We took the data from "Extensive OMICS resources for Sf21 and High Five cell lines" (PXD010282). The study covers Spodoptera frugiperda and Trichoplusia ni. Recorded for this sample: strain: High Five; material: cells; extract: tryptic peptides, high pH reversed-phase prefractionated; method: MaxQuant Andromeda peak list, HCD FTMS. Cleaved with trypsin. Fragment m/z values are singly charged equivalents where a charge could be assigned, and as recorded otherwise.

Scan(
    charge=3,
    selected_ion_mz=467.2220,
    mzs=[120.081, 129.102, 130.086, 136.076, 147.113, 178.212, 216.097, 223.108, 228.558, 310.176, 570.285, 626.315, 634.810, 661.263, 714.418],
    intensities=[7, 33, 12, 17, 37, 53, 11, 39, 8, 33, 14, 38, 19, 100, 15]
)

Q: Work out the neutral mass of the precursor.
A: 1398.644 Da = 3 × (m/z − 1.00728).

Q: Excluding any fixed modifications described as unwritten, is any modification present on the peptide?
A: Modifications to report: none.

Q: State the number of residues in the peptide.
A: A total of 11 residues.

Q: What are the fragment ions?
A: 661.263 is b5; 626.315 is y5; 147.113 is y1; 310.176 is y2; 129.102 is y1-H2O; 634.810 is y10++; 136.076 is immonium Y; 570.285 is y9++; 130.086 is y1-NH3; 216.097 is internal TN

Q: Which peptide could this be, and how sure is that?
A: MEREDITNTYK
Posterior probability: 99%

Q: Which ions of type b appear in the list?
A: b5.

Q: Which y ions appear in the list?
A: y1, y2, y5, y9 and y10.

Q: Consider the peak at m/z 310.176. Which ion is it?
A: m/z 310.176 is y2: the last 2 residues (YK), charge 1+.

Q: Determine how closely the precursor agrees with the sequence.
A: The error is -0.5 ppm relative to the theoretical m/z of 467.2223.